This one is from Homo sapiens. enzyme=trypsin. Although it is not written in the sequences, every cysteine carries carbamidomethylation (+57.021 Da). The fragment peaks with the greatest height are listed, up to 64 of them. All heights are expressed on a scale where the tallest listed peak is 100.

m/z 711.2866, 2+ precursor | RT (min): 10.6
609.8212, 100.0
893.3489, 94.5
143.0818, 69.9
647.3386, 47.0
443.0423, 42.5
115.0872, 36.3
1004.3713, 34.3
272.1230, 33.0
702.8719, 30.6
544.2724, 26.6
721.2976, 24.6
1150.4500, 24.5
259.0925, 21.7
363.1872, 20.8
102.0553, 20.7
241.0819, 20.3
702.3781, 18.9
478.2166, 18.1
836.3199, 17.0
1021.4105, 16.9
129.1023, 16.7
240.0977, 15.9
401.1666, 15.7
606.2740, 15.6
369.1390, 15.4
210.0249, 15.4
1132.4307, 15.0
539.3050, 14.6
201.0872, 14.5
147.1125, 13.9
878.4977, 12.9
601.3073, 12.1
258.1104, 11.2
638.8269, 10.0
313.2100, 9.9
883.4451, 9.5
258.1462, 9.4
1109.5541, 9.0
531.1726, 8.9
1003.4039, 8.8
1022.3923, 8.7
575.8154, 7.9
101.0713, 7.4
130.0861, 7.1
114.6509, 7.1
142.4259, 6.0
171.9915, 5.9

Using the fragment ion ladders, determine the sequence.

Converting the precursor at m/z 711.2866 (2+) to neutral mass gives 1420.559 Da.

The y ladder begins at 19.018 (water plus a proton) and is read from the C-terminus:
y1 147.1125: +128.0947 = K
y3 363.1872: +216.0747 = possibly D + T, or E + S (order not shown)
y4 478.2166: +115.0294 = D
y5 606.2740: +128.0574 = Q
y6 721.2976: +115.0236 = D
y7 836.3199: +115.0223 = D
y8 893.3489: +57.0290 = G
y9 1021.4105: +128.0616 = Q
y10 1150.4500: +129.0395 = E
Delta mass, final y ion to intact peptide (MH+): 271.12 = possibly D + R (order not shown)

Series: b; read from: N-terminus; start: a proton (1.007):
b2 143.0818: +142.0745 = possibly A + A
b3 272.1230: +129.0412 = E
b4 401.1666: +129.0436 = E

Putting the steps together: <gap 142.0745>EEQGDDQD<gap 216.0747>K. This is not a full sequence.

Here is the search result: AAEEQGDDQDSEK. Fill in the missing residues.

AA weighs 142.074, for the gap of 142.0745.
SE weighs 216.075, for the gap of 216.0747.
Total: 1420.559 Da calculated, 1420.559 Da from the precursor.

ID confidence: very strong
Ion assignments:
| m/z | ion |
|---|---|
| 147.11 | y(1) |
| 363.19 | y(3) |
| 478.22 | y(4) |
| 606.27 | y(5) |
| 721.30 | y(6) |
| 836.32 | y(7) |
| 893.35 | y(8) |
| 1021.41 | y(9) |
| 1150.45 | y(10) |
| 143.08 | b(2) |
| 272.12 | b(3) |
| 401.17 | b(4) |
| 129.10 | y(1)-H2O |
| 130.09 | y(1)-NH3 |
| 258.15 | y(2)-H2O |
| 1003.40 | y(9)-H2O |
| 1004.37 | y(9)-NH3 |
| 1132.43 | y(10)-H2O |
| 115.09 | a(2) |
| 201.09 | internal AE |
| 240.10 | internal EQ-H2O |
| 241.08 | internal EE-H2O |
| 258.11 | internal EQ |
| 259.09 | internal EE |
| 101.07 | immonium Q |
| 102.06 | immonium E |